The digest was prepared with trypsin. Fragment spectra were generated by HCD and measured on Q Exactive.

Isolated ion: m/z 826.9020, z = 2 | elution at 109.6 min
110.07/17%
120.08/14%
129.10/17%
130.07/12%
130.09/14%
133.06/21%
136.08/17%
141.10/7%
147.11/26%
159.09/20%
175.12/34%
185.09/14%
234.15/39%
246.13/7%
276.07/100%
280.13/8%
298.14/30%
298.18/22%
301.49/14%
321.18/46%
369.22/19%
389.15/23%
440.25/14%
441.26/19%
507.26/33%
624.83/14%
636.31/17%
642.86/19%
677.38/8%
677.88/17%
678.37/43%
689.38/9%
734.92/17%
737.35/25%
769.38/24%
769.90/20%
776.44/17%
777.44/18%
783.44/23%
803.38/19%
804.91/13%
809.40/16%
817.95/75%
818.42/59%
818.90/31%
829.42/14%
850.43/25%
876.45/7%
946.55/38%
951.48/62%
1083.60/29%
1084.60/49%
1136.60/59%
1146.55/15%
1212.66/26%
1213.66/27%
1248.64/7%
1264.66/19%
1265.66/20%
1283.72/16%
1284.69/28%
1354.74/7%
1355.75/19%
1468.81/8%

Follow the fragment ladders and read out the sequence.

With m/z 826.9020 and charge 2+, the precursor has a neutral mass of 1651.789 Da.

Starting from water plus a proton (19.018), the y series reads from the C-terminus:
y1 147.11: +128.09 = K
y2 234.15: +87.04 = S
y3 321.18: +87.03 = S
y4 507.26: +186.08 = W
y5 636.31: +129.05 = E
y6 737.35: +101.04 = T
y7 850.43: +113.08 = L/I
y8 951.48: +101.05 = T
y9 1136.60: +185.12 = K(+57.02)
y10 1264.66: +128.06 = Q
The last y ion falls 388.14 short of MH+, which corresponds to an unresolved gap

Reading from the N-terminal end, the b series starts at a proton (1.007):
b2 276.07: +275.06 = a gap, perhaps C(+57.02) + D
b3 389.15: +113.08 = L/I
b? 803.38: +414.23 = an unresolved gap
b? 1146.55: +343.17 = an unresolved gap

Reading, N- to C-terminus: <275.06>LQK(cam)TLTEWSSK (unresolved stretches are given as masses). Leu and Ile weigh the same, so both are written L.

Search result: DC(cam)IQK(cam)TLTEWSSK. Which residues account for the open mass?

- DC(cam): calculated 275.058, observed 275.06
Peptide mass: 1651.788 Da (calculated).

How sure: 90%
Marked peaks: 276.07 -> b2; 951.48 -> y8; 1136.60 -> y9; 321.18 -> y3; 234.15 -> y2; 507.26 -> y4; 147.11 -> y1; 850.43 -> y7; 737.35 -> y6; 769.38 -> y12²⁺; 389.15 -> b3; 159.09 -> imm(W); 1265.66 -> y10 isotope; 803.38 -> b6; 1264.66 -> y10; 129.10 -> y1-H2O; 636.31 -> y5; 1146.55 -> b9; 130.09 -> y1-NH3; 689.38 -> y11²⁺